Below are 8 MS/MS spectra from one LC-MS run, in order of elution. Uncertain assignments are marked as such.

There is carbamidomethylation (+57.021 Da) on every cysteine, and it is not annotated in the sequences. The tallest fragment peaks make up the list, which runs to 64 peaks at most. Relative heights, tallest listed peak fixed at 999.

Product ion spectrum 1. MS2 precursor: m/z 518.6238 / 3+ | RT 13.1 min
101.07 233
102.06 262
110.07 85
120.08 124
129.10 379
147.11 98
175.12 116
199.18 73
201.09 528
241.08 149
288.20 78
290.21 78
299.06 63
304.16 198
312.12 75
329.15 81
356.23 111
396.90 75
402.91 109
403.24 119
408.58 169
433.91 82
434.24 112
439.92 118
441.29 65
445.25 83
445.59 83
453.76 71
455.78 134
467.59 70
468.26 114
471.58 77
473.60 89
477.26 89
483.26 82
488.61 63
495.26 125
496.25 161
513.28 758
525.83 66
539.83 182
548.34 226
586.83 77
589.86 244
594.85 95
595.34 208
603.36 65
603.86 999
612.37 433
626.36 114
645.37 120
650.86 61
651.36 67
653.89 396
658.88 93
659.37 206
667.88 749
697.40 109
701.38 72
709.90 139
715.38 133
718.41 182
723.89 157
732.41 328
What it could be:
- QIRDLKRPAQQEA selected as M+1 0.99
Source protein: Calcium-binding protein 39 (CAB39, Q9Y376) | Residues: 329-341
Fragment assignments:
101.07 233 a1
102.06 262 immonium E
110.07 85 unassigned
120.08 124 unassigned
129.10 379 unassigned
147.11 98 unassigned
175.12 116 unassigned
199.18 73 unassigned
201.09 528 y2-H2O
241.08 149 unassigned
288.20 78 unassigned
290.21 78 unassigned
299.06 63 unassigned
304.16 198 unassigned
312.12 75 unassigned
329.15 81 y3-H2O
356.23 111 unassigned
396.90 75 unassigned
402.91 109 unassigned
403.24 119 unassigned
408.58 169 unassigned
433.91 82 unassigned
434.24 112 unassigned
439.92 118 unassigned
441.29 65 unassigned
445.25 83 unassigned
445.59 83 unassigned
453.76 71 unassigned
455.78 134 b7²⁺
467.59 70 unassigned
468.26 114 unassigned
471.58 77 unassigned
473.60 89 unassigned
477.26 89 unassigned
483.26 82 unassigned
488.61 63 unassigned
495.26 125 b4-H2O
496.25 161 b4-NH3
513.28 758 b4
525.83 66 unassigned
539.83 182 b9²⁺
548.34 226 unassigned
586.83 77 unassigned
589.86 244 unassigned
594.85 95 b10-H2O²⁺
595.34 208 b10-NH3²⁺
603.36 65 unassigned
603.86 999 b10²⁺
612.37 433 unassigned
626.36 114 b5
645.37 120 unassigned
650.86 61 unassigned
651.36 67 unassigned
653.89 396 unassigned
658.88 93 b11-H2O²⁺
659.37 206 b11-NH3²⁺
667.88 749 b11²⁺
697.40 109 unassigned
701.38 72 unassigned
709.90 139 unassigned
715.38 133 unassigned
718.41 182 unassigned
723.89 157 b12-NH3²⁺
732.41 328 b12²⁺

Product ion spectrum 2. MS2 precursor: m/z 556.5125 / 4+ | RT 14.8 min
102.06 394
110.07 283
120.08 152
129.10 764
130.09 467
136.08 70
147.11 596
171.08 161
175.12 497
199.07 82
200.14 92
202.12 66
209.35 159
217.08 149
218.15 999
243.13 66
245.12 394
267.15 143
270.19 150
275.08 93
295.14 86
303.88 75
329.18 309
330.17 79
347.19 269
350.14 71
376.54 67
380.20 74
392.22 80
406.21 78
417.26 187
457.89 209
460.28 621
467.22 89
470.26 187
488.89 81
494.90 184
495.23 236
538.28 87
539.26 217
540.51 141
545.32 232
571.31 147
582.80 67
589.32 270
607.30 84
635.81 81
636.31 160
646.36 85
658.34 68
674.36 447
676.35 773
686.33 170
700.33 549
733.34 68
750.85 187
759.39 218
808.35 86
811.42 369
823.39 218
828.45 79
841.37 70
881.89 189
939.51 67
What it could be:
- RIFQEHKNCGEM[Oxidation]SEIEAK selected as M+1 0.99
Source protein: Talin-2 (TLN2, Q9Y4G6) | Residues: 281-298
Fragment assignments:
102.06 394 immonium E
110.07 283 immonium H
120.08 152 immonium F
129.10 764 y1-H2O
130.09 467 y1-NH3
136.08 70 unassigned
147.11 596 y1
171.08 161 unassigned
175.12 497 unassigned
199.07 82 int SE-H2O
200.14 92 y2-H2O
202.12 66 unassigned
209.35 159 unassigned
217.08 149 int SE
218.15 999 y2
243.13 66 int EI
245.12 394 unassigned
267.15 143 unassigned
270.19 150 b2
275.08 93 int NC
295.14 86 unassigned
303.88 75 unassigned
329.18 309 y3-H2O
330.17 79 y3-NH3
347.19 269 y3
350.14 71 unassigned
376.54 67 unassigned
380.20 74 unassigned
392.22 80 unassigned
406.21 78 b6²⁺
417.26 187 b3
457.89 209 unassigned
460.28 621 y4
467.22 89 b11³⁺
470.26 187 b7²⁺
488.89 81 unassigned
494.90 184 unassigned
495.23 236 unassigned
538.28 87 unassigned
539.26 217 unassigned
540.51 141 unassigned
545.32 232 b4
571.31 147 y5-H2O
582.80 67 unassigned
589.32 270 y5
607.30 84 b9²⁺
635.81 81 b10²⁺
636.31 160 b10²⁺+i
646.36 85 a5
658.34 68 y6-H2O
674.36 447 b5
676.35 773 y6
686.33 170 unassigned
700.33 549 b11²⁺
733.34 68 unassigned
750.85 187 unassigned
759.39 218 y7-CH4SO
808.35 86 b13-H2O²⁺
811.42 369 b6
823.39 218 y7
828.45 79 unassigned
841.37 70 unassigned
881.89 189 b14²⁺
939.51 67 b7

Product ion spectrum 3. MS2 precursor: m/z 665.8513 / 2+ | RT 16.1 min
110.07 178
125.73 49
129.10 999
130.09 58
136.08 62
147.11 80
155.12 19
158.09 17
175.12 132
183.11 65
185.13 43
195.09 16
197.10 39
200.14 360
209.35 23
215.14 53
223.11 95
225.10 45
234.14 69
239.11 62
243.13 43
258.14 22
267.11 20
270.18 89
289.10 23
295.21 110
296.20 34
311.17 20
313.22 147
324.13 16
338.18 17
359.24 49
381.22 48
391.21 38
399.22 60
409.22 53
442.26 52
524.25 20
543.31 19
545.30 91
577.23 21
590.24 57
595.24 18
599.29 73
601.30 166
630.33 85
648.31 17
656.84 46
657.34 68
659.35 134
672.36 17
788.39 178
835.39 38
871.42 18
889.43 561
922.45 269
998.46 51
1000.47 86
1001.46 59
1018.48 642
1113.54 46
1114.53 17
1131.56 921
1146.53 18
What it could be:
- AKLQ[Deamidated]TENGELAR 0.99
Source protein: Myosin-6 (MYH6, P13533) | Residues: 1280-1291
Fragment assignments:
110.07 178 unassigned
125.73 49 unassigned
129.10 999 unassigned
130.09 58 unassigned
136.08 62 unassigned
147.11 80 unassigned
155.12 19 unassigned
158.09 17 y1-NH3
175.12 132 y1
183.11 65 b2-NH3
185.13 43 int LA
195.09 16 unassigned
197.10 39 unassigned
200.14 360 b2
209.35 23 unassigned
215.14 53 int LQ[Deamidated]-CO
223.11 95 unassigned
225.10 45 unassigned
234.14 69 unassigned
239.11 62 unassigned
243.13 43 int LQ[Deamidated]
258.14 22 unassigned
267.11 20 unassigned
270.18 89 unassigned
289.10 23 unassigned
295.21 110 b3-H2O
296.20 34 b3-NH3
311.17 20 unassigned
313.22 147 b3
324.13 16 unassigned
338.18 17 unassigned
359.24 49 y3
381.22 48 unassigned
391.21 38 unassigned
399.22 60 unassigned
409.22 53 unassigned
442.26 52 b4
524.25 20 unassigned
543.31 19 b5
545.30 91 y5
577.23 21 unassigned
590.24 57 unassigned
595.24 18 unassigned
599.29 73 unassigned
601.30 166 unassigned
630.33 85 y11²⁺
648.31 17 unassigned
656.84 46 precursor-H2O²⁺
657.34 68 precursor-NH3²⁺
659.35 134 y6
672.36 17 b6
788.39 178 y7
835.39 38 unassigned
871.42 18 y8-H2O
889.43 561 y8
922.45 269 unassigned
998.46 51 unassigned
1000.47 86 y9-H2O
1001.46 59 y9-NH3
1018.48 642 y9
1113.54 46 y10-H2O
1114.53 17 y10-NH3
1131.56 921 y10
1146.53 18 unassigned

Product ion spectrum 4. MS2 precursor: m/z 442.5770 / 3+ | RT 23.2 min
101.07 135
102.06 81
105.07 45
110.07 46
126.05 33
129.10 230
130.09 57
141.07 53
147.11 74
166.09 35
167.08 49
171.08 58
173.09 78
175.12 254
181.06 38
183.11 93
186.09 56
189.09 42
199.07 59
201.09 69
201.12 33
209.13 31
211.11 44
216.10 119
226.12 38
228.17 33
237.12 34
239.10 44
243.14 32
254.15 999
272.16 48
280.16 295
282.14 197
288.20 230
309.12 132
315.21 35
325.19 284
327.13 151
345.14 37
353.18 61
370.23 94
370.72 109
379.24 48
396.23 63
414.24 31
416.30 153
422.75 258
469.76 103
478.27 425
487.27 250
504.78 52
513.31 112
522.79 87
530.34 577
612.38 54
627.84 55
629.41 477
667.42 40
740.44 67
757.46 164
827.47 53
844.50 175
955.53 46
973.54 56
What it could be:
- AD[Dehydrated]IAESQVNKLR 0.90
Fragment assignments:
101.07 135 immonium Q
102.06 81 immonium E
105.07 45 unassigned
110.07 46 unassigned
126.05 33 unassigned
129.10 230 unassigned
130.09 57 unassigned
141.07 53 a2
147.11 74 unassigned
166.09 35 unassigned
167.08 49 unassigned
171.08 58 unassigned
173.09 78 int AE-CO
175.12 254 y1
181.06 38 unassigned
183.11 93 int D[Dehydrated]I-CO
186.09 56 unassigned
189.09 42 unassigned
199.07 59 unassigned
201.09 69 int AE
201.12 33 unassigned
209.13 31 unassigned
211.11 44 int D[Dehydrated]I
216.10 119 int SQ
226.12 38 unassigned
228.17 33 unassigned
237.12 34 unassigned
239.10 44 unassigned
243.14 32 int NK
254.15 999 a3
272.16 48 unassigned
280.16 295 unassigned
282.14 197 b3
288.20 230 y2
309.12 132 unassigned
315.21 35 y5²⁺
325.19 284 a4
327.13 151 int ESQ-H2O
345.14 37 int ESQ
353.18 61 b4
370.23 94 unassigned
370.72 109 y6-NH3²⁺
379.24 48 y6²⁺
396.23 63 unassigned
414.24 31 y7-NH3²⁺
416.30 153 y3
422.75 258 y7²⁺
469.76 103 unassigned
478.27 425 y8-H2O²⁺
487.27 250 y8²⁺
504.78 52 unassigned
513.31 112 y4-NH3
522.79 87 y9²⁺
530.34 577 y4
612.38 54 y5-NH3
627.84 55 y11²⁺
629.41 477 y5
667.42 40 unassigned
740.44 67 y6-NH3
757.46 164 y6
827.47 53 y7-NH3
844.50 175 y7
955.53 46 y8-H2O
973.54 56 y8

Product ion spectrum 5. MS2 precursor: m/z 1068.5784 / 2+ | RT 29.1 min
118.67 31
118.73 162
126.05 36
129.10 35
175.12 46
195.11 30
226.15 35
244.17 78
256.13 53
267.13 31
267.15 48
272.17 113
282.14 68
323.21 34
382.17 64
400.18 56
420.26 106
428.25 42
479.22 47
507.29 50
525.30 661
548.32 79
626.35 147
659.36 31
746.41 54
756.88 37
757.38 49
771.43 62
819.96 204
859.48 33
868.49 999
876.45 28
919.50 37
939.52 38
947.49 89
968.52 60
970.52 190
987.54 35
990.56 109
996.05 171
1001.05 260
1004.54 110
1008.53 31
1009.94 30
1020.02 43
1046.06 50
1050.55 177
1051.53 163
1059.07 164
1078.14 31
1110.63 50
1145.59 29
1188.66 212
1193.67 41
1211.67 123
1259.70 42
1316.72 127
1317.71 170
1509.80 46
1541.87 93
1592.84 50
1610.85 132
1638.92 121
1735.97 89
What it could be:
- GSPGTPPPKGAPTPPAVTPPSPK selected as M+1 0.99
Source protein: Nascent polypeptide-associated complex subunit alpha, muscle-specific form (NACA, E9PAV3) | Residues: 1322-1344
Fragment assignments:
118.67 31 unassigned
118.73 162 unassigned
126.05 36 unassigned
129.10 35 y1-H2O
175.12 46 unassigned
195.11 30 int PP
226.15 35 y2-H2O
244.17 78 y2
256.13 53 int PGT
267.13 31 unassigned
267.15 48 unassigned
272.17 113 unassigned
282.14 68 int PPS
323.21 34 int PPK
382.17 64 b5-H2O
400.18 56 b5
420.26 106 int PPPK
428.25 42 y4
479.22 47 b6-H2O
507.29 50 y5-H2O
525.30 661 y5
548.32 79 int PPPKGA
626.35 147 y6
659.36 31 unassigned
746.41 54 unassigned
756.88 37 unassigned
757.38 49 unassigned
771.43 62 y16²⁺
819.96 204 y17²⁺
859.48 33 y18-H2O²⁺
868.49 999 y18²⁺
876.45 28 b10
919.50 37 unassigned
939.52 38 unassigned
947.49 89 b11
968.52 60 unassigned
970.52 190 unassigned
987.54 35 y21-NH3²⁺
990.56 109 y10
996.05 171 y21²⁺
1001.05 260 unassigned
1004.54 110 unassigned
1008.53 31 unassigned
1009.94 30 unassigned
1020.02 43 unassigned
1046.06 50 unassigned
1050.55 177 unassigned
1051.53 163 unassigned
1059.07 164 precursor-H2O²⁺
1078.14 31 unassigned
1110.63 50 unassigned
1145.59 29 b13
1188.66 212 y12
1193.67 41 unassigned
1211.67 123 unassigned
1259.70 42 y13
1316.72 127 y14
1317.71 170 y14+i
1509.80 46 b17
1541.87 93 y16
1592.84 50 b18-H2O
1610.85 132 b18
1638.92 121 y17
1735.97 89 y18

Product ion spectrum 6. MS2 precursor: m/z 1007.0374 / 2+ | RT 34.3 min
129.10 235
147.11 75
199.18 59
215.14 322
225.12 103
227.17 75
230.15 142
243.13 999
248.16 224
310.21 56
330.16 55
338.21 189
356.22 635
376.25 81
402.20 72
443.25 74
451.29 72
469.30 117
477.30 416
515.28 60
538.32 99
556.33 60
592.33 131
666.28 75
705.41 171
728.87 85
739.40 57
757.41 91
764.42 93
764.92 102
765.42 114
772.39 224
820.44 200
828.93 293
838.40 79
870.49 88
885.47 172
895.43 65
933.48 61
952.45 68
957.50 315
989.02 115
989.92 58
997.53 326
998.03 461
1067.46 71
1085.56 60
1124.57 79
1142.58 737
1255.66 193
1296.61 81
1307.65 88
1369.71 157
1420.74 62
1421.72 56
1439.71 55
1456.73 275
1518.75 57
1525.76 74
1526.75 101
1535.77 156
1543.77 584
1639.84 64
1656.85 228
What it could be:
- ELILSSNIGQHDLDTKTK selected as M+1 0.99
Source protein: Translation initiation factor IF-3, mitochondrial (MTIF3, Q9H2K0) | Residues: 160-177
Fragment assignments:
129.10 235 y1-H2O
147.11 75 y1
199.18 59 int LI-CO
215.14 322 a2
225.12 103 b2-H2O
227.17 75 int LI
230.15 142 y2-H2O
243.13 999 b2
248.16 224 y2
310.21 56 unassigned
330.16 55 int LDT
338.21 189 b3-H2O
356.22 635 b3
376.25 81 y3
402.20 72 int LSSN
443.25 74 unassigned
451.29 72 b4-H2O
469.30 117 b4
477.30 416 y4
515.28 60 unassigned
538.32 99 b5-H2O
556.33 60 b5
592.33 131 y5
666.28 75 unassigned
705.41 171 y6
728.87 85 y13²⁺
739.40 57 b7-H2O
757.41 91 b7
764.42 93 unassigned
764.92 102 unassigned
765.42 114 unassigned
772.39 224 y14²⁺
820.44 200 y7
828.93 293 y15²⁺
838.40 79 unassigned
870.49 88 b8
885.47 172 y16²⁺
895.43 65 unassigned
933.48 61 b17²⁺
952.45 68 unassigned
957.50 315 y8
989.02 115 unassigned
989.92 58 unassigned
997.53 326 precursor-H2O²⁺
998.03 461 precursor-NH3²⁺
1067.46 71 unassigned
1085.56 60 y9
1124.57 79 y10-H2O
1142.58 737 y10
1255.66 193 y11
1296.61 81 unassigned
1307.65 88 b12
1369.71 157 y12
1420.74 62 b13
1421.72 56 unassigned
1439.71 55 y13-NH3
1456.73 275 y13
1518.75 57 b14-NH3
1525.76 74 y14-H2O
1526.75 101 y14-NH3
1535.77 156 b14
1543.77 584 y14
1639.84 64 y15-NH3
1656.85 228 y15

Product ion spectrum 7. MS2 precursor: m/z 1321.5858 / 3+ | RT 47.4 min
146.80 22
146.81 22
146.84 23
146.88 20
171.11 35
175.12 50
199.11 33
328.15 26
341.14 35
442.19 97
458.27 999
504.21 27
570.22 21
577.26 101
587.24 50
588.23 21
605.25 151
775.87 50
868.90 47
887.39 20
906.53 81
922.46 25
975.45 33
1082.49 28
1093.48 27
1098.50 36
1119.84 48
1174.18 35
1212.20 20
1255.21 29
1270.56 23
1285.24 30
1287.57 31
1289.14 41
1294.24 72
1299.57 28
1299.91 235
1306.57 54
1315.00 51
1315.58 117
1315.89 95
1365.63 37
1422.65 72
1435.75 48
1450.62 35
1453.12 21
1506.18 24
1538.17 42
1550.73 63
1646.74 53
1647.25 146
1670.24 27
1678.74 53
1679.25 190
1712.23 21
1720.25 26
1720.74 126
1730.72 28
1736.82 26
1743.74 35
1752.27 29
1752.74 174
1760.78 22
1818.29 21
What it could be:
- TPENYPNAGLTM[Oxidation]NYCRN[Deamidated]PDADKGPWCFTTDPSVR selected as M+1 0.50
- TPENYPNAGLTM[Oxidation]N[Deamidated]YCRNPDADKGPWCFTTDPSVR selected as M+1 0.35
- other 0.15
Source protein: Plasminogen (PLG, P00747) | Residues: 412-445
Fragment assignments (top candidate):
146.80 22 unassigned
146.81 22 unassigned
146.84 23 unassigned
146.88 20 unassigned
171.11 35 a2
175.12 50 y1
199.11 33 b2
328.15 26 b3
341.14 35 int PEN
442.19 97 b4
458.27 999 y4
504.21 27 int PENY
570.22 21 unassigned
577.26 101 a5
587.24 50 b5-H2O
588.23 21 b5-NH3
605.25 151 b5
775.87 50 y13²⁺
868.90 47 y15²⁺
887.39 20 b8
906.53 81 unassigned
922.46 25 y8
975.45 33 unassigned
1082.49 28 y9
1093.48 27 unassigned
1098.50 36 unassigned
1119.84 48 unassigned
1174.18 35 unassigned
1212.20 20 unassigned
1255.21 29 y32³⁺
1270.56 23 b22²⁺
1285.24 30 unassigned
1287.57 31 b12-H2O
1289.14 41 unassigned
1294.24 72 unassigned
1299.57 28 unassigned
1299.91 235 precursor-CH4SO³⁺
1306.57 54 unassigned
1315.00 51 unassigned
1315.58 117 precursor-NH3³⁺
1315.89 95 unassigned
1365.63 37 y11
1422.65 72 y12
1435.75 48 unassigned
1450.62 35 unassigned
1453.12 21 y24²⁺
1506.18 24 y26-CH4SO²⁺
1538.17 42 y26²⁺
1550.73 63 y13
1646.74 53 unassigned
1647.25 146 y29-CH4SO²⁺
1670.24 27 y29-H2O²⁺
1678.74 53 unassigned
1679.25 190 y29²⁺
1712.23 21 unassigned
1720.25 26 unassigned
1720.74 126 unassigned
1730.72 28 unassigned
1736.82 26 y15
1743.74 35 b30-H2O²⁺
1752.27 29 y30-NH3²⁺
1752.74 174 b30²⁺
1760.78 22 y30²⁺
1818.29 21 unassigned

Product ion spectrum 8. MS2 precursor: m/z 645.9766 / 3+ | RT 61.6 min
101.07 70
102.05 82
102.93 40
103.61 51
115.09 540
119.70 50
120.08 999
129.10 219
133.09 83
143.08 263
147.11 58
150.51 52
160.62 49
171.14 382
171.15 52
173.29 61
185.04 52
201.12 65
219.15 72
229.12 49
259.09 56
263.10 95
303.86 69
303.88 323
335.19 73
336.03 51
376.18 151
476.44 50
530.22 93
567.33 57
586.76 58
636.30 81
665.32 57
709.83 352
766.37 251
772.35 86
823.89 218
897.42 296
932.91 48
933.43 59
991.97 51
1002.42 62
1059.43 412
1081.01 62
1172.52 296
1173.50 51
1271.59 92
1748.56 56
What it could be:
- AAFDIFVLGAEDGCISTK with a sodium ion in place of a proton (+21.982 Da) (unlocalised) 0.90
Source protein: Troponin C, slow skeletal and cardiac muscles (TNNC1, P63316) | Residues: 22-39
Fragment assignments:
101.07 70 unassigned
102.05 82 unassigned
102.93 40 unassigned
103.61 51 unassigned
115.09 540 a2
119.70 50 unassigned
120.08 999 immonium F
129.10 219 y1-H2O
133.09 83 unassigned
143.08 263 b2
147.11 58 y1
150.51 52 unassigned
160.62 49 unassigned
171.14 382 unassigned
171.15 52 unassigned
173.29 61 unassigned
185.04 52 unassigned
201.12 65 int IS
219.15 72 unassigned
229.12 49 int DI
259.09 56 unassigned
263.10 95 int FD
303.86 69 unassigned
303.88 323 unassigned
335.19 73 y3
336.03 51 unassigned
376.18 151 int FDI
476.44 50 unassigned
530.22 93 y10²⁺
567.33 57 unassigned
586.76 58 y11²⁺
636.30 81 y12²⁺
665.32 57 b6
709.83 352 y13²⁺
766.37 251 y14²⁺
772.35 86 unassigned
823.89 218 y15²⁺
897.42 296 y16²⁺
932.91 48 unassigned
933.43 59 unassigned
991.97 51 unassigned
1002.42 62 y9
1059.43 412 y10
1081.01 62 unassigned
1172.52 296 y11
1173.50 51 unassigned
1271.59 92 b12
1748.56 56 unassigned

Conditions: The biological material was derived from Homo sapiens. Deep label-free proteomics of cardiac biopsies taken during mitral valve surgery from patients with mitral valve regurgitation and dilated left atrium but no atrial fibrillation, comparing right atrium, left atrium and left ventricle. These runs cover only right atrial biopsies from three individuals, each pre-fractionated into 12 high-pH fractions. Conditions of this sample: material: right atrium biopsy; clinical group: mitral valve regurgitation; fraction: 12. Proteolytic enzyme: trypsin. Tandem mass spectra were obtained on Q Exactive by means of HCD fragmentation.